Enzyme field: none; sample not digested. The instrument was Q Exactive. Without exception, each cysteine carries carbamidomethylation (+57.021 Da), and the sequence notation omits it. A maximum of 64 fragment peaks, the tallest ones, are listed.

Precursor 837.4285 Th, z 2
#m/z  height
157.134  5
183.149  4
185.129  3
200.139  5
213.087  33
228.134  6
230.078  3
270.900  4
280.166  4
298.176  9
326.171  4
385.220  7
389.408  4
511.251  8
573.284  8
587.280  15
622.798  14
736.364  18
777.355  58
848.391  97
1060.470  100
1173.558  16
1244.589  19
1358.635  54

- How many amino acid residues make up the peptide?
  It contains 15 residues.

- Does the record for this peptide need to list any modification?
  No modifications to list.

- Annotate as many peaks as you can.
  [(1060.470, "b(9)"), (848.391, "b(7)"), (777.355, "b(6)"), (1358.635, "b(12)"), (213.087, "internal-PD"), (1244.589, "b(11)"), (736.364, "b(13)++"), (1173.558, "b(10)"), (587.280, "b(10)++"), (622.798, "b(11)++"), (511.251, "internal-PDIAN"), (385.220, "b(3)"), (228.134, "internal-NI"), (200.139, "internal-NI-CO"), (326.171, "internal-PDI"), (230.078, "internal-DN"), (185.129, "y(2)-H2O")]

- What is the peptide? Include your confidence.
  * RLDNYDAPDIANIAI	99%

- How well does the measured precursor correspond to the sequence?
  Against the calculated m/z of 837.4283, the error is +0.2 ppm.

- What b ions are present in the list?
  b3, b6, b7, b9, b10, b11, b12 and b13.

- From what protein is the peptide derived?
  Clathrin heavy chain 1 (Cltc, Q68FD5, Mus musculus), residues 1046 to 1060 (shared; other genes: 1).